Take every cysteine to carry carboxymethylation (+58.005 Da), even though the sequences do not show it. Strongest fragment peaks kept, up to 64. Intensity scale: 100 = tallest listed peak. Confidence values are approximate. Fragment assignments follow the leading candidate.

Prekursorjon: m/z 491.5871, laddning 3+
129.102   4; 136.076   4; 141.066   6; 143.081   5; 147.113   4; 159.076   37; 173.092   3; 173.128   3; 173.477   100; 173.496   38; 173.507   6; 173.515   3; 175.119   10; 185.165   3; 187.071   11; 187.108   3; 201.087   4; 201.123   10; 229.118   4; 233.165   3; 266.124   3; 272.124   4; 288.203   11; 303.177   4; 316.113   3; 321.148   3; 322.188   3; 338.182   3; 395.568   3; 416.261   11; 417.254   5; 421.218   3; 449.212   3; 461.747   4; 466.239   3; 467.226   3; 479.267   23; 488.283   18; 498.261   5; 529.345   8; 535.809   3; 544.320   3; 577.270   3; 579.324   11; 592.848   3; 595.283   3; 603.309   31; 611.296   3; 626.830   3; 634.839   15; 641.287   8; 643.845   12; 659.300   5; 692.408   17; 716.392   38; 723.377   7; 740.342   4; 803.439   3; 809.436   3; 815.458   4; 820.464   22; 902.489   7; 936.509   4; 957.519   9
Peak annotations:
175.12 y1
303.18 y2
416.26 y3
529.35 y4
692.41 y5
820.46 y6
957.52 y7
479.27 y7 2+
535.81 y8 2+
579.32 y9 2+
643.85 y10 2+
187.07 b2
316.11 b3
803.44 y6-NH3
634.84 y10-H2O 2+
159.08 a2
338.18 internal-SIH
466.24 internal-SIHQ
467.23 internal-ESIH
136.08 immonium Y
Best hit: DAESIHQYLLQR - very high, 99%
Modifications: none; Precursor mass error: -1.7 ppm; Share of listed intensity explained: 35%; Bonds covered: 10 of 11; Neutral mass: 1471.739 Da; Residues whose order the peaks leave open: D1-A2

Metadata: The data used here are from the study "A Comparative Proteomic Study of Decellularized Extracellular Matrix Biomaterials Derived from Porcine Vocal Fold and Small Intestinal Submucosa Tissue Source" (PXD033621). The analysed material came from Sus scrofa. Recorded for this sample: material: vocal fold; treatment: native (not decellularized). Digestion enzyme: trypsin. Acquired on Orbitrap Fusion.